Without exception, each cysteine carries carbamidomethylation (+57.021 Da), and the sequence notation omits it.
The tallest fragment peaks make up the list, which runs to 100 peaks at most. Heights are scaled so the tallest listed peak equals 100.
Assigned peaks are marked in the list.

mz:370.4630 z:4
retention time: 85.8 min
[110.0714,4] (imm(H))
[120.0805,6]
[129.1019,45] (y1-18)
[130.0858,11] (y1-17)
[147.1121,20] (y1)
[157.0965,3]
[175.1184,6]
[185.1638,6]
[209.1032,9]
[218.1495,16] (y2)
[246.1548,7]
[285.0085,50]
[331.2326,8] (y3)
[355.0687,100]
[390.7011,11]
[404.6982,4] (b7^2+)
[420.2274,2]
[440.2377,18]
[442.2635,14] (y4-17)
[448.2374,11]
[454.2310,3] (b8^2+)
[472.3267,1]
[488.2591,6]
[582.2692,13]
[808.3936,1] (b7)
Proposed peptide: GQHEKDIVLQIAK
How sure: fairly confident
Chemical formula: C65H111N19O20
Theoretical neutral mass: 1477.8253 Da
Backbone bonds with an ion: 5 of 12
Source protein: N-acetylmuramoyl-L-alanine amidase AmiC (amiC, Q88DD0)
Position in protein: 198-210

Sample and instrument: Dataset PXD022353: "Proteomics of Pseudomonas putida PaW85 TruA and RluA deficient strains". Species of origin: Pseudomonas putida KT2440. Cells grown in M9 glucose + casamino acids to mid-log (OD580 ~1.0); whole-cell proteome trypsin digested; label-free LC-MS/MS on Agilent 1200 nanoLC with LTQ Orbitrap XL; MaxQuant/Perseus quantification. The sample: strain: PaW85 (KT2440 isogenic); material: whole cells; genotype: wild type; medium: M9 glucose + casamino acids; time: mid-log phase. The digesting enzyme was trypsin. MS instrument: LTQ Orbitrap XL.